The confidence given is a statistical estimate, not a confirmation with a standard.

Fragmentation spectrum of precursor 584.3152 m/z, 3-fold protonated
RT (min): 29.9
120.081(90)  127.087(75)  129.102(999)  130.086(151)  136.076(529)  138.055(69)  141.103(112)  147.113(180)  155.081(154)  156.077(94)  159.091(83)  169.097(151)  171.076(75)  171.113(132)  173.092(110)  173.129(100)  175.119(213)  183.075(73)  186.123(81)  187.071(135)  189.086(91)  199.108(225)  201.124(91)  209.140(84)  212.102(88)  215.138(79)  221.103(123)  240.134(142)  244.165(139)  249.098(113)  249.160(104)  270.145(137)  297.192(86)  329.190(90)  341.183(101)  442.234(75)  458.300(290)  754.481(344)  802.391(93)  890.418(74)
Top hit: TPAATTPGNGEPAKPTLK [0.90]
Elemental formula: C76H127N21O26
Explained intensity: 46%
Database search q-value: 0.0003
Observed mass: 1749.924 Da
Peak labels:
mz,ion
129.10,y(1)-H2O
754.48,y(7)
458.30,y(4)
199.11,b(2)
147.11,y(1)
130.09,y(1)-NH3
240.13,internal-PAA
270.15,b(3)
171.11,a(2)
341.18,b(4)
297.19,internal-PAK
442.23,b(5)

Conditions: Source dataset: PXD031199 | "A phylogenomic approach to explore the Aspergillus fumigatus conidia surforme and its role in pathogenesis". Recorded for this sample: material: conidial surface peptides (trypsin shaving); medium: potato dextrose agar. The peptides come from proteins digested with trypsin. Tandem mass spectra were obtained on Q Exactive HF.